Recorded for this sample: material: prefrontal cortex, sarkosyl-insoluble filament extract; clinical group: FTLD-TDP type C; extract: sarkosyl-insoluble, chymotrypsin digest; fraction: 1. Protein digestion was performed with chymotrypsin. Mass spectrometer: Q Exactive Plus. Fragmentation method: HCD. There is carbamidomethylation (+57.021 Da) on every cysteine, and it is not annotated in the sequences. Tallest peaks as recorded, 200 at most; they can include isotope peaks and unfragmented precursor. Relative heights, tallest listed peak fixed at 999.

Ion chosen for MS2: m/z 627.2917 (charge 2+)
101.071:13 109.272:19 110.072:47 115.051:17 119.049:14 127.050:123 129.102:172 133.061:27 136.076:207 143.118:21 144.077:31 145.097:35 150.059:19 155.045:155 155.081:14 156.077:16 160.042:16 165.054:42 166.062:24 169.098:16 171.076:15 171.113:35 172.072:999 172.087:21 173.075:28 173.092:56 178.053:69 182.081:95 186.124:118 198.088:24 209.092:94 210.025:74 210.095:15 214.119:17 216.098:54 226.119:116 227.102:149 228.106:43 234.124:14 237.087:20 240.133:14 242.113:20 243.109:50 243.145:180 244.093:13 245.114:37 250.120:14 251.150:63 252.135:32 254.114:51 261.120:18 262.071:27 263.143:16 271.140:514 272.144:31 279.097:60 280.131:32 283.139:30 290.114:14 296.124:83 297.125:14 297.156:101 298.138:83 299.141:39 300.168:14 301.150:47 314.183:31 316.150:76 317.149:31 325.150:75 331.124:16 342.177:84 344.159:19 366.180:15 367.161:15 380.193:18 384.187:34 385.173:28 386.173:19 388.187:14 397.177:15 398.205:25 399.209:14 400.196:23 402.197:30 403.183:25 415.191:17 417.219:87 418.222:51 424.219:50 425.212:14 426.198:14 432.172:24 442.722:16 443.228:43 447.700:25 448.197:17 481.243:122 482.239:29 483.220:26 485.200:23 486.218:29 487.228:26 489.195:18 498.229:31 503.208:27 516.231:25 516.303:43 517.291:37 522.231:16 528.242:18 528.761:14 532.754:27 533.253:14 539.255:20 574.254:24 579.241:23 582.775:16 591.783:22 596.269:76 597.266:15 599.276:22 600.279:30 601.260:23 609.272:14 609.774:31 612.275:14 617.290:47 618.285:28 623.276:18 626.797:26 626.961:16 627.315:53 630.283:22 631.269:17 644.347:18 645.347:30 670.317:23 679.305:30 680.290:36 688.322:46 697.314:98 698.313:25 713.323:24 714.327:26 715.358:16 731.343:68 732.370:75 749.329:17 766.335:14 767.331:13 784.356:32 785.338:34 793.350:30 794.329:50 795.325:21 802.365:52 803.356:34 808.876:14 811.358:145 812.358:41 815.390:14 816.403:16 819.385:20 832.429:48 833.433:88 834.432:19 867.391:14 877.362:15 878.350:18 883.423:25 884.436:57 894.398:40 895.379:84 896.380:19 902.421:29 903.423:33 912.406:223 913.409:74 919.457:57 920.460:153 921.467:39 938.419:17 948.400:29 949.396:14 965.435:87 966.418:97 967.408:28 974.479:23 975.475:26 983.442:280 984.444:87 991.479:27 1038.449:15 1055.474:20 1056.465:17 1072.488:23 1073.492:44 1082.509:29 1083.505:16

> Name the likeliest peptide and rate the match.
1. GNVATNTDGKNY - confident

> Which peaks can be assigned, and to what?
b2 at 172.072, b3 at 271.140, y9 at 983.442, y8 at 912.406, imm(Y) at 136.076, a3 at 243.145, b2-NH3 at 155.045, y7 at 811.358, y4 at 481.243, int. GK at 186.124, y6 at 697.314, y9-NH3 at 966.418, y1 at 182.081, y9-H2O at 965.435, y9 iso1 at 984.444, y8-NH3 at 895.379, b4 at 342.177, y2 at 296.124, y5 at 596.269, b4-NH3 at 325.150, y8 iso1 at 913.409, y2-NH3 at 279.097, int. AT at 173.092, int. TN at 216.098, b3-NH3 at 254.114, y3 at 424.219, y7-NH3 at 794.329, int. DGK at 301.150, b5 at 443.228, y7 iso1 at 812.358, y8-H2O at 894.398, y6-NH3 at 680.290, int. AT-CO at 145.097, int. VA at 171.113, b3 iso1 at 272.144, a4 at 314.183, a2 at 144.077, int. TDGK at 402.197, y6-H2O at 679.305, y7-H2O at 793.350, y10 at 1082.509, prec-H2O^2+ at 618.285, b2 iso1 at 173.075, y10-H2O^2+ at 532.754, y9-H2O^2+ at 483.220, y6 iso1 at 698.313, y8-H2O^2+ at 447.700, int. TN-H2O at 198.088, int. TNTD at 432.172, y5-NH3 at 579.241, int. VA-CO at 143.118, b11-NH3 at 1055.474, b6-H2O at 539.255, y8-NH3 iso1 at 896.380, b11-NH3^2+ at 528.242, int. DGKN at 415.191, int. NV at 214.119, y10 iso1 at 1083.505, int. NTD at 331.124, y7-H2O^2+ at 397.177, b5-H2O at 425.212, int. AT-H2O at 155.081, int. GKN at 300.168, b5-NH3 at 426.198, y2 iso1 at 297.125, y10-H2O^2+ iso1 at 533.253

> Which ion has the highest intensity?
m/z 172.072: b2, the first 2 residues (GN), charge 1+.